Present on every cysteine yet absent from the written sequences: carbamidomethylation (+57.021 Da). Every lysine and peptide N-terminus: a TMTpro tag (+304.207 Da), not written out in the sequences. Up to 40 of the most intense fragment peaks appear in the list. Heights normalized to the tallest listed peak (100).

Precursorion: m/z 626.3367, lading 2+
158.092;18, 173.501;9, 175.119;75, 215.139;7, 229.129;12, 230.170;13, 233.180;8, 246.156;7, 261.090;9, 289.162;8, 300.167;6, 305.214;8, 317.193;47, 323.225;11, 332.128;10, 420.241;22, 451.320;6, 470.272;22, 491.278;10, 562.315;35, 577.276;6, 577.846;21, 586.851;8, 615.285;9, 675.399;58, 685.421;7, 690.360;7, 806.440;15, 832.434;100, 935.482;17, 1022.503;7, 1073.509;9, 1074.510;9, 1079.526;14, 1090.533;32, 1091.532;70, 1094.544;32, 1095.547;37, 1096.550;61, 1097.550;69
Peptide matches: {"DAALMEAAR": "99%"}
Modifications: only the fixed ones | Theoretical neutral mass: 1250.6614 Da | Precursor error: -2.0 ppm | Matched intensity: 50% | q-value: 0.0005 | From protein: Mitochondrial disaggregase (Clpb, Q9WTT2) | Residues: 135-143 | Organism: Rattus norvegicus | Precursor neutral mass: 1250.659 Da
Marked peaks:
158.092;18 y1-NH3, 173.501;9 unassigned, 175.119;75 y1, 215.139;7 unassigned, 229.129;12 y2-NH3, 230.170;13 unassigned, 233.180;8 unassigned, 246.156;7 y2, 261.090;9 ME internal, 289.162;8 unassigned, 300.167;6 y3-NH3, 305.214;8 cleaved tag, 317.193;47 y3, 323.225;11 unassigned, 332.128;10 MEA internal, 420.241;22 b1, 451.320;6 unassigned, 470.272;22 unassigned, 491.278;10 b2, 562.315;35 b3, 577.276;6 y5, 577.846;21 unassigned, 586.851;8 unassigned, 615.285;9 unassigned, 675.399;58 b4, 685.421;7 unassigned, 690.360;7 y6, 806.440;15 b5, 832.434;100 y8, 935.482;17 b6, 1022.503;7 unassigned, 1073.509;9 unassigned, 1074.510;9 unassigned, 1079.526;14 unassigned, 1090.533;32 unassigned, 1091.532;70 unassigned, 1094.544;32 unassigned, 1095.547;37 unassigned, 1096.550;61 unassigned, 1097.550;69 unassigned

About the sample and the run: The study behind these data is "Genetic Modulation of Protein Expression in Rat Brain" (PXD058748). This sample is of Rattus norvegicus origin. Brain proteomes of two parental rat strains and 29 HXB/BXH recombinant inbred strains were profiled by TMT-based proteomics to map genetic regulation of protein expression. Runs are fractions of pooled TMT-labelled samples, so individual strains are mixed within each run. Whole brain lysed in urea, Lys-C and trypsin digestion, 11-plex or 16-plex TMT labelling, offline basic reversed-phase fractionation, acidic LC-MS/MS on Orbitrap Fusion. enzyme=trypsin. Note that the data were acquired on Orbitrap Fusion with HCD fragmentation.